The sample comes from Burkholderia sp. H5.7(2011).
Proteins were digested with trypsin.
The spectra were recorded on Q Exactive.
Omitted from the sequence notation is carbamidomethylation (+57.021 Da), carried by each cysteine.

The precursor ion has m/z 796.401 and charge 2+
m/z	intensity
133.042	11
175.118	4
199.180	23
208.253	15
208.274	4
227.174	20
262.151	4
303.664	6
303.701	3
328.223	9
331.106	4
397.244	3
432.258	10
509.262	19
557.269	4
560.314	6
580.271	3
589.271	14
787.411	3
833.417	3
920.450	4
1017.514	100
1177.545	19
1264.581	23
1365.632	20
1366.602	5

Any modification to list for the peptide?
The answer is no.

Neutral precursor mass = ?
1590.787 Da, which is the difference m/z − 1.00728 multiplied by 2.

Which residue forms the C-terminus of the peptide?
It is arginine (R).

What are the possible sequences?
ILTSCPSCLQGLSR 0.99

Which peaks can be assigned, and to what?
175.118 y1 | 262.151 y2 | 432.258 y4 | 560.314 y5 | 833.417 y7 | 920.450 y8 | 1017.514 y9 | 509.262 y9(2+) | 1177.545 y10 | 589.271 y10(2+) | 1264.581 y11 | 1365.632 y12 | 227.174 b2 | 328.223 b3 | 580.271 y10-H2O(2+) | 397.244 b4-H2O | 557.269 b5-H2O | 199.180 a2 | 133.042 Imm-C(cam)

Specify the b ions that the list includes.
b2 and b3.

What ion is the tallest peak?
The peak at m/z 1017.514 belongs to y9, i.e. the last 9 residues (PSCLQGLSR), charge 1+.